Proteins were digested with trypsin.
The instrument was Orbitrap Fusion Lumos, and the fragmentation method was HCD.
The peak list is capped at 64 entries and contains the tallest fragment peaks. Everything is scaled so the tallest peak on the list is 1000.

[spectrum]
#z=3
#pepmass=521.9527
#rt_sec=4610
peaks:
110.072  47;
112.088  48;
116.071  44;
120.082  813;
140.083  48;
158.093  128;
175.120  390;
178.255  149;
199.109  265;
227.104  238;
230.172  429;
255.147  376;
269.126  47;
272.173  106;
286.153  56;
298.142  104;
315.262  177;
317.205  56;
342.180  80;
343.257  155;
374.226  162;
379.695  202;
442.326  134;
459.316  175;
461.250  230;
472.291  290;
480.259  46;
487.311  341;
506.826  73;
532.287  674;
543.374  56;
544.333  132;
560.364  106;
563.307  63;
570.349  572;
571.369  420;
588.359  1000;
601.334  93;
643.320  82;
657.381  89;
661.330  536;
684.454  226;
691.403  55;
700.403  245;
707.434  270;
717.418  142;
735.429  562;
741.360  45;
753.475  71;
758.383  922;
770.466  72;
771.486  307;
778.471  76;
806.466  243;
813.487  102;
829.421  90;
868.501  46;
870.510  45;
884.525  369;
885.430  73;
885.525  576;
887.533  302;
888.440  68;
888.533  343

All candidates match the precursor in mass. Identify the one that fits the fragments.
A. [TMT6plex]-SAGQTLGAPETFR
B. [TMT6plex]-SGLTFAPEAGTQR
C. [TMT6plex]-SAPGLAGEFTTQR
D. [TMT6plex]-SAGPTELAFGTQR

The answer is [TMT6plex]-SGLTFAPEAGTQR, option B. b and y ions matched in the spectrum: 2 for A, 13 for B, 2 for C and 3 for D.

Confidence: almost certain, 99%
Peak identities: y1 (175.120) | y4 (461.250) | y5 (532.287) | y6 (661.330) | y7 (758.383) | y7 2+ (379.695) | y8 (829.421) | b1 (317.205) | b2 (374.226) | b3 (487.311) | b4 (588.359) | b5 (735.429) | b6 (806.466) | y1-NH3 (158.093) | y2-NH3 (286.153) | y6-H2O (643.320) | y7-NH3 (741.360) | b4-H2O (570.349) | b5-H2O (717.418) | a3 (459.316) | a4 (560.364) | a5 (707.434) | a6 (778.471) | internal PE-CO (199.109) | internal PE (227.104) | internal APE (298.142) | imm. R-NH3 (112.088) | imm. F (120.082) | tag ion (230.172)